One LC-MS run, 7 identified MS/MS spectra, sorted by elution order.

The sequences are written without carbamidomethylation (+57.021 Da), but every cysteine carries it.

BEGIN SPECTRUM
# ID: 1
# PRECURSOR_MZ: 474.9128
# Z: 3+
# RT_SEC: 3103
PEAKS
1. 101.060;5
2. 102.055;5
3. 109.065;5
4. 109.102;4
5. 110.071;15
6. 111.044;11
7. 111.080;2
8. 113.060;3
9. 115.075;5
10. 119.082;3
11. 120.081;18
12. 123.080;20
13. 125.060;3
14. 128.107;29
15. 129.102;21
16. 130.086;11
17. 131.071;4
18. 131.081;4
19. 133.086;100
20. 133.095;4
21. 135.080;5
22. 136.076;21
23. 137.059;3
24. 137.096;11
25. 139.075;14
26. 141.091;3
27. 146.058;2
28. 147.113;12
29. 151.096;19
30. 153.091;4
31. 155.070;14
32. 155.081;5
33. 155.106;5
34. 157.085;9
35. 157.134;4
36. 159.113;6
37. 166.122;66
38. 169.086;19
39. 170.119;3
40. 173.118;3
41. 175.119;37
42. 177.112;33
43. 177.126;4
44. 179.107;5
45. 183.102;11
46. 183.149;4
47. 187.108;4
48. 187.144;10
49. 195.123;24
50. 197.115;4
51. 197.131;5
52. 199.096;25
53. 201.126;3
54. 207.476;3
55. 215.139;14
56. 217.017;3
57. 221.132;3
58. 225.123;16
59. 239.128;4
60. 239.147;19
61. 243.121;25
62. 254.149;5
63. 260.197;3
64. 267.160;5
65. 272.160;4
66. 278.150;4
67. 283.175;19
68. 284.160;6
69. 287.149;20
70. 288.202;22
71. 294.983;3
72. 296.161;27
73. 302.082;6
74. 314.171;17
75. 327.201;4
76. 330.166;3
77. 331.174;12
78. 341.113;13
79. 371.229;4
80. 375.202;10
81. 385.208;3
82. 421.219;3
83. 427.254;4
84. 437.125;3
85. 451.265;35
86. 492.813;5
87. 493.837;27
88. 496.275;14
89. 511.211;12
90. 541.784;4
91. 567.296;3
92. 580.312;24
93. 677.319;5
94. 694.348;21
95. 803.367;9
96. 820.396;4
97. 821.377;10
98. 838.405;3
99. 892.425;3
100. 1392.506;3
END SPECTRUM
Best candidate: (ac)-LSALSAGSNEYLR (prob. 99%)
Elemental formula: C61H99N17O22; Error: +1.1 ppm; Intensity explained: 28%; From protein: Mitogen-activated protein kinase kinase kinase 5 (MAP3K5, Q99683)
Marked peaks: 175.119 is y1 | 451.265 is y3 | 128.107 is a1 | 296.161 is b3-18 | 580.312 is y4 | 288.202 is y2 | 136.076 is Imm-Y | 694.348 is y5 | 314.171 is b3 | 225.123 is b2-18 | 496.275 is b5-18 | 215.139 is a2 | 821.377 is y7-17 | 677.319 is y5-17 | 102.055 is Imm-E | 254.149 is int SAL-18 | 272.160 is int SAL | 820.396 is y7-18 | 427.254 is b4 | 838.405 is y7

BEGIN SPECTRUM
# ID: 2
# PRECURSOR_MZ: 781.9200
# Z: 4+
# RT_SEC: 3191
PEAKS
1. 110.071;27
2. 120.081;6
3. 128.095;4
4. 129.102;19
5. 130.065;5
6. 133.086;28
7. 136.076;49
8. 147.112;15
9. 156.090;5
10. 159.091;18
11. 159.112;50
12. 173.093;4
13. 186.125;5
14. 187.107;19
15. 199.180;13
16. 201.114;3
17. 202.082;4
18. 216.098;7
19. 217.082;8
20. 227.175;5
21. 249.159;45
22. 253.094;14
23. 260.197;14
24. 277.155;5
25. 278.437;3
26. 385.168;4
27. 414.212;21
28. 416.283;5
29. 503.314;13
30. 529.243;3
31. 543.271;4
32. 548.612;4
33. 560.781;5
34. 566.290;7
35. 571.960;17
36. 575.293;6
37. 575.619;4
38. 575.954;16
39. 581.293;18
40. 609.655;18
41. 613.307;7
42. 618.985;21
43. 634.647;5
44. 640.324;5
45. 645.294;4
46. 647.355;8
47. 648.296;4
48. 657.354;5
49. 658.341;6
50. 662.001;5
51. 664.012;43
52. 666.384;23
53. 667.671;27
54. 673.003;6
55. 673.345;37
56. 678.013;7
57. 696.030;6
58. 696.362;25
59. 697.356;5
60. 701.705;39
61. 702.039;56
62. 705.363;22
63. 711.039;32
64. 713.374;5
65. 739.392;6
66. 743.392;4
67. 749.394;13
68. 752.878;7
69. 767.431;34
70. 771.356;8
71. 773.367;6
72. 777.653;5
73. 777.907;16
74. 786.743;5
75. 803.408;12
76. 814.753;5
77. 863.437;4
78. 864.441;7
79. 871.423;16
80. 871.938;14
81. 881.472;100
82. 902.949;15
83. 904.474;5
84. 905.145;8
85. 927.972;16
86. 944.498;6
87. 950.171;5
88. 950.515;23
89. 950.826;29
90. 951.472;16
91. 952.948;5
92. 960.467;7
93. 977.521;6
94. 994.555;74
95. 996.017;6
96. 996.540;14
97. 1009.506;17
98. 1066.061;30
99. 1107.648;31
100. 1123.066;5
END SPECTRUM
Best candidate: YLHDNQIVHRDIKGDNVLINTYSGVLK (prob. 99%)
Elemental formula: C139H222N40O42; Error: +1.4 ppm; Intensity explained: 50%; From protein: Mitogen-activated protein kinase kinase kinase 5 (MAP3K5, Q99683)
Marked peaks: 881.472 is y8 | 994.555 is y9 | 136.076 is Imm-Y | 249.159 is a2 | 673.345 is b17^3+ | 767.431 is y7 | 711.039 is b18^3+ | 1107.648 is y10 | 1066.061 is b18^2+ | 110.071 is Imm-H | 666.384 is y6 | 414.212 is b3 | 129.102 is y1-18 | 1009.506 is b17^2+ | 777.907 is prec-17^4+ 13C | 951.472 is b16-17^2+ | 902.949 is b15^2+ | 147.112 is y1 | 253.094 is int HD | 260.197 is y2 | 503.314 is y5 | 199.180 is int LI-28 | 771.356 is b6 | 864.441 is y8-17 | 752.878 is b12^2+ | 216.098 is int NT | 977.521 is y9-17 | 416.283 is y4 | 640.324 is b16^3+ | 277.155 is b2 | 904.474 is y24^3+ | 950.171 is y25^3+ | 777.653 is prec-17^4+ | 560.781 is b9^2+ | 786.743 is b20^3+ | 227.175 is int LI | 186.125 is int KG | 529.243 is b4

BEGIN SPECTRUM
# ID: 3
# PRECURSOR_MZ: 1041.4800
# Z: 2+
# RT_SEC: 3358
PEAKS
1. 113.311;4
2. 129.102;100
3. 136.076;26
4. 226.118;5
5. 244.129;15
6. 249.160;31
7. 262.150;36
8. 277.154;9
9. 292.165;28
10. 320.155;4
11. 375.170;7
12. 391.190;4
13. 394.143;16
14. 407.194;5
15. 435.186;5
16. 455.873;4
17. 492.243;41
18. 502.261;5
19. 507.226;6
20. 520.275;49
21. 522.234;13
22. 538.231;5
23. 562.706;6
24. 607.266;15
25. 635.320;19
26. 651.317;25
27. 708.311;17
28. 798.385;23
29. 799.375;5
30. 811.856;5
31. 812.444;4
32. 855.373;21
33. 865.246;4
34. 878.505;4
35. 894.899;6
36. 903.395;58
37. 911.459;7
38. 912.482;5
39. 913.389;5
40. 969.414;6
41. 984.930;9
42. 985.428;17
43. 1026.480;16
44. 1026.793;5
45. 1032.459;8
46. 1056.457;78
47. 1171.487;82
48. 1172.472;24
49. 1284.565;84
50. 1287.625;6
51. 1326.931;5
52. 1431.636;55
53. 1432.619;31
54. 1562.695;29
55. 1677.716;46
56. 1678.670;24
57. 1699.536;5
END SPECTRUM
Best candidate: IYKDMFLDSNFTDTESR (prob. 99%)
Elemental formula: C91H136N22O32S; Error: +2.1 ppm; Intensity explained: 76%; From protein: Mitogen-activated protein kinase kinase kinase 5 (MAP3K5, Q99683)
Marked peaks: 1284.565 is y11 | 1171.487 is y10 | 1056.457 is y9 | 903.395 is y15^2+ | 1431.636 is y12 | 520.275 is b4 | 1677.716 is y14 | 492.243 is y4 | 262.150 is y2 | 249.160 is a2 | 1562.695 is y13 | 292.165 is int YK | 136.076 is Imm-Y | 651.317 is b5 | 798.385 is b6 | 855.373 is y7 | 985.428 is y16^2+ 13C | 708.311 is y6 | 1026.480 is b8 | 394.143 is int DMF | 607.266 is y5 | 244.129 is int KD | 522.234 is int KDMF | 984.930 is y16^2+ | 277.154 is b2 | 1032.459 is prec-18^2+ | 375.170 is int KDM | 911.459 is b7 | 894.899 is y15-17^2+ | 507.226 is int DMFL | 969.414 is y8 | 502.261 is b4-18 | 407.194 is int YKD | 538.231 is int YKDM | 391.190 is y3

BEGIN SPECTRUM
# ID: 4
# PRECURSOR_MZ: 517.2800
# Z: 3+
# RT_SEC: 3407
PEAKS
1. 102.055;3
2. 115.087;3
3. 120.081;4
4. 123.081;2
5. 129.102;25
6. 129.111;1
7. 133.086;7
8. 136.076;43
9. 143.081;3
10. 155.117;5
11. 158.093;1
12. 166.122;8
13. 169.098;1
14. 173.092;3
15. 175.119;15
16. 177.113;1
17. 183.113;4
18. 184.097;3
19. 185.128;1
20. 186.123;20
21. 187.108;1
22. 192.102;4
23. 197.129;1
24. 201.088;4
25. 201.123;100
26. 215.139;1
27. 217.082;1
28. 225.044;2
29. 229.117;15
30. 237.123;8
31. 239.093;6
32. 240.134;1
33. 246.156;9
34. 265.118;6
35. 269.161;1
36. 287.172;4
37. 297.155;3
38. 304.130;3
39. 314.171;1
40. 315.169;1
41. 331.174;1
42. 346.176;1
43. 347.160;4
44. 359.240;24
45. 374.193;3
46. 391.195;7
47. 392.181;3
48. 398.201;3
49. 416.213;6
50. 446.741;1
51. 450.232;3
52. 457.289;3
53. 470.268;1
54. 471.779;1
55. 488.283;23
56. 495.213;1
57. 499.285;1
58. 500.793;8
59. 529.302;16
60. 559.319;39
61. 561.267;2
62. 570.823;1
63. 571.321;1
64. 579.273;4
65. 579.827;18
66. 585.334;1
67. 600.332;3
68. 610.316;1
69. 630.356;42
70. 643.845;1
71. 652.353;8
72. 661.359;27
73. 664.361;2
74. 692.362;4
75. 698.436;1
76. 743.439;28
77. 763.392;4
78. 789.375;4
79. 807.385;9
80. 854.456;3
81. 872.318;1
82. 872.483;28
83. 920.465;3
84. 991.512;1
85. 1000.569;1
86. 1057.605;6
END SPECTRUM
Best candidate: N(deam)LYTGKELAAELAR (prob. 99%)
Elemental formula: C68H112N18O23; Error: +2.2 ppm; Intensity explained: 79%; From protein: Mitogen-activated protein kinase kinase kinase 5 (MAP3K5, Q99683)
Marked peaks: 201.123 is a2 | 136.076 is Imm-Y | 630.356 is y6 | 559.319 is y5 | 872.483 is y8 | 743.439 is y7 | 661.359 is y12^2+ | 359.240 is y3 | 488.283 is y4 | 186.123 is int GK | 579.827 is y11^2+ | 529.302 is y10^2+ | 229.117 is b2 | 175.119 is y1 | 246.156 is y2 | 807.385 is b7 | 237.123 is int YT-28 | 652.353 is y12-18^2+ | 500.793 is y9^2+ | 1057.605 is y10 | 265.118 is int YT | 416.213 is int TGKE | 201.088 is int AE | 287.172 is int TGK | 789.375 is b7-18 | 102.055 is Imm-E | 920.465 is b8 | 173.092 is int AE-28 | 115.087 is int AA-28 | 392.181 is b3 | 143.081 is int AA | 450.232 is int YTGK | 158.093 is y1-17 | 470.268 is y4-18 | 571.321 is y11-18^2+ 13C | 314.171 is int ELA | 570.823 is y11-18^2+ | 185.128 is int LA | 1000.569 is y9 | 991.512 is b9 | 269.161 is int TGK-18

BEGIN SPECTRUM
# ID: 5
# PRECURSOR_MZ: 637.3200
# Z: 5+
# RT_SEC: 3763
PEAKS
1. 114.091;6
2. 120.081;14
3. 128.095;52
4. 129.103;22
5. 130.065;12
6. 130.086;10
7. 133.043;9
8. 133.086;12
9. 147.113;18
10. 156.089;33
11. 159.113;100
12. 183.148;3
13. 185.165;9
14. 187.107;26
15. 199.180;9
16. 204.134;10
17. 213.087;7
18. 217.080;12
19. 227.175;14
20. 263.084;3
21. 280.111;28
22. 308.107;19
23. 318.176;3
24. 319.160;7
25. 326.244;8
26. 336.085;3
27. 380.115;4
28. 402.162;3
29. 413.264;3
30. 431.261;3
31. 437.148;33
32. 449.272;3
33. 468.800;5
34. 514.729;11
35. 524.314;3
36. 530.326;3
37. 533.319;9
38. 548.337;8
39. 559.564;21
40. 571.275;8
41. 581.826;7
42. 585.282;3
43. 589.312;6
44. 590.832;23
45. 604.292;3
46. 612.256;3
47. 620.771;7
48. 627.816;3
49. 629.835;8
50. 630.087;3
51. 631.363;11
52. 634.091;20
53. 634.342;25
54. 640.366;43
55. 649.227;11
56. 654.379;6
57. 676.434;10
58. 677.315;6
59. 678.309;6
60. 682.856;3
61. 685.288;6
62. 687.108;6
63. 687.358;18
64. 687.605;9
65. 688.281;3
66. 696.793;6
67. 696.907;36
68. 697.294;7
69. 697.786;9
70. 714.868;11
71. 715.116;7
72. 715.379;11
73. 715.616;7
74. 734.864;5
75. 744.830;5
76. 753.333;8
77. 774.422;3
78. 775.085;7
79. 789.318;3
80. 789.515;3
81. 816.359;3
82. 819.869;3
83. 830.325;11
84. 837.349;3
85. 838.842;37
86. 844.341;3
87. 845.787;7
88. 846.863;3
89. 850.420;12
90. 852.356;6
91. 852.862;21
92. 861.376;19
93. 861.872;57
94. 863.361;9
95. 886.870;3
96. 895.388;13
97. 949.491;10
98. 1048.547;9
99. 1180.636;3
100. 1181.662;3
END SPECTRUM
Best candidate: CFEPDPDKRACANDLLVDEFLKVSSKK with an M+1 precursor (prob. 90%)
Elemental formula: C138H221N37O45S2; Intensity explained: 36%; From protein: Mitogen-activated protein kinase kinase kinase 5 (MAP3K5, Q99683)
Marked peaks: 640.366 is y11^2+ | 838.842 is b14^2+ | 696.907 is y12^2+ | 437.148 is b3 | 280.111 is a2 | 590.832 is y10^2+ | 129.103 is y1-18 | 559.564 is b14^3+ | 308.107 is b2 | 147.113 is y1 | 120.081 is Imm-F | 895.388 is b15^2+ | 649.227 is b5 | 830.325 is b14-17^2+ | 631.363 is y11-18^2+ | 676.434 is y6 | 130.086 is y1-17 | 133.043 is a1 | 533.319 is y9^2+ | 548.337 is y5 | 326.244 is int LLV | 581.826 is y10-18^2+ | 468.800 is y8^2+ | 774.422 is y20^3+ | 789.515 is y7 | 431.261 is y4-18 | 524.314 is y9-18^2+ | 530.326 is y5-18 | 449.272 is y4 | 886.870 is b15-17^2+

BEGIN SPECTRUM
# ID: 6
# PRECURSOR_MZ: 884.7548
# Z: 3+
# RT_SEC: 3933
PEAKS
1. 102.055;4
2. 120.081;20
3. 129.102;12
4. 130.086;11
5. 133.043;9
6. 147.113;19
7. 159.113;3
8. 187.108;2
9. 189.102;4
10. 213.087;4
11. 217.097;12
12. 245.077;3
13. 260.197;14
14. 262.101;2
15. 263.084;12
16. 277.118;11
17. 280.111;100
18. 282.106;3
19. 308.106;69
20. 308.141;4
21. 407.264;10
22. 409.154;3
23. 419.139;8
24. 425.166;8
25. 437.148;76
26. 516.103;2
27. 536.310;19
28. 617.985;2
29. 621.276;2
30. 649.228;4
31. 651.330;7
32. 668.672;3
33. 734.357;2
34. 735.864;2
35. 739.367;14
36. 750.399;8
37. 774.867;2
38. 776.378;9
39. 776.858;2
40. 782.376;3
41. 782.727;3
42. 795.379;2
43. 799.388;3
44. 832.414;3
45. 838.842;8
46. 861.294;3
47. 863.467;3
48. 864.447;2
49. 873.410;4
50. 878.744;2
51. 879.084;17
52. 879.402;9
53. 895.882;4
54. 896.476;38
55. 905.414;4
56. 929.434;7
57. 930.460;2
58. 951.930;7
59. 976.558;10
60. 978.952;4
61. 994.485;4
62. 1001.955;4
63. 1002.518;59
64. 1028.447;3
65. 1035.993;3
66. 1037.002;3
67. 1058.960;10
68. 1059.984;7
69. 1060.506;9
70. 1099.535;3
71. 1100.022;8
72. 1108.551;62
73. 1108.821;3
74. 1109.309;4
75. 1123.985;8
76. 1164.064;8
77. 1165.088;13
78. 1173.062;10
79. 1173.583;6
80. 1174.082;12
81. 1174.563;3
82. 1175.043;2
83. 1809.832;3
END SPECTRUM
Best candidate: CFEPDPDKRACANDLLVDEFLK (prob. 99%)
Elemental formula: C115H178N30O38S2; Error: +2.5 ppm; Intensity explained: 77%; From protein: Mitogen-activated protein kinase kinase kinase 5 (MAP3K5, Q99683)
Marked peaks: 280.111 is a2 | 437.148 is b3 | 308.106 is b2 | 1108.551 is y19^2+ | 1002.518 is y17^2+ | 896.476 is y15^2+ | 120.081 is Imm-F | 147.113 is y1 | 536.310 is y4 | 879.084 is prec-17^3+ | 260.197 is y2 | 739.367 is y19^3+ | 129.102 is y1-18 | 130.086 is y1-17 | 277.118 is int FE | 1173.062 is y20^2+ | 1058.960 is b18^2+ | 407.264 is y3 | 976.558 is y8 | 133.043 is a1 | 425.166 is int PDPD | 419.139 is b3-18 | 838.842 is b14^2+ | 1100.022 is y19-17^2+ | 750.399 is y6 | 1164.064 is y20-18^2+ | 651.330 is y5 | 951.930 is b16^2+ | 213.087 is int PD | 102.055 is Imm-E | 649.228 is b5 | 409.154 is a3 | 245.077 is int DE | 1099.535 is y19-18^2+ | 832.414 is y14^2+ | 861.294 is b7 | 878.744 is prec-18^3+

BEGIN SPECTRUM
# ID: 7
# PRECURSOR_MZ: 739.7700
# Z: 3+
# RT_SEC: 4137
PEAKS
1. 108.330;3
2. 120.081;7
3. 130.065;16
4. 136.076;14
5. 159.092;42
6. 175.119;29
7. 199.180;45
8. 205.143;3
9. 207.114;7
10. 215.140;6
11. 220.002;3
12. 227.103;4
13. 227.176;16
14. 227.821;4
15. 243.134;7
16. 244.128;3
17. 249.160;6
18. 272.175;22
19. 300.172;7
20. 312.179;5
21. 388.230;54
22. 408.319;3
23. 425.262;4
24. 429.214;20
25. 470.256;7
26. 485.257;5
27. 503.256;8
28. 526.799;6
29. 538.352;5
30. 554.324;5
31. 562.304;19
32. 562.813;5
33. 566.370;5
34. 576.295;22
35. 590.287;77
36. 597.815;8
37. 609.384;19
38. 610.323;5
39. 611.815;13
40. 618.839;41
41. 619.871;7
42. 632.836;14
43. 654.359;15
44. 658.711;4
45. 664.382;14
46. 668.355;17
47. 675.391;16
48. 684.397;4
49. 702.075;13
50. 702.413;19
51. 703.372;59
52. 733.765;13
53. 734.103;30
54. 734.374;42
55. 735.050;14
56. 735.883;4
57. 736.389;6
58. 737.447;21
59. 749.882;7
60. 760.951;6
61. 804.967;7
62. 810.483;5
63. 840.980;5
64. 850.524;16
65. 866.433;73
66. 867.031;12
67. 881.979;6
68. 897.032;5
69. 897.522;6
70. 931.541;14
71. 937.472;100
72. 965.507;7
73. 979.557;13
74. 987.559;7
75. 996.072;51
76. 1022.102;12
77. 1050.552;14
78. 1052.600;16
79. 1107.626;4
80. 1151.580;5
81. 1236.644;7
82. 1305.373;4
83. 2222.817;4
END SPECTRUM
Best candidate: LLEELVRKEKELQALLHR (prob. 90%)
Elemental formula: C99H173N29O28; Error: -5.5 ppm; Intensity explained: 33%; From protein: Mitogen-activated protein kinase kinase kinase 5 (MAP3K5, Q99683)
Marked peaks: 996.072 is y16^2+ | 199.180 is a2 | 734.103 is prec-17^3+ | 175.119 is y1 | 737.447 is y6 | 609.384 is y5 | 702.413 is y17^3+ 13C | 1052.600 is y17^2+ | 850.524 is y7 | 227.176 is b2 | 675.391 is b11-18^2+ | 664.382 is y16^3+ | 931.541 is y15^2+ | 702.075 is y17^3+ | 733.765 is prec-18^3+ | 979.557 is y8 | 867.031 is y14^2+ | 1022.102 is b17^2+ | 987.559 is y16-17^2+ | 619.871 is b10^2+ | 804.967 is b13^2+ | 760.951 is y12^2+ | 810.483 is y13^2+ | 538.352 is y4 | 485.257 is b4 | 897.032 is b15^2+ | 312.179 is y2 | 425.262 is y3 | 684.397 is b11^2+

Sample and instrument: The sample was sourced from Homo sapiens. Sample conditions: tag: TAP. Peptides were generated by digestion with trypsin. Ion dissociation was performed by HCD.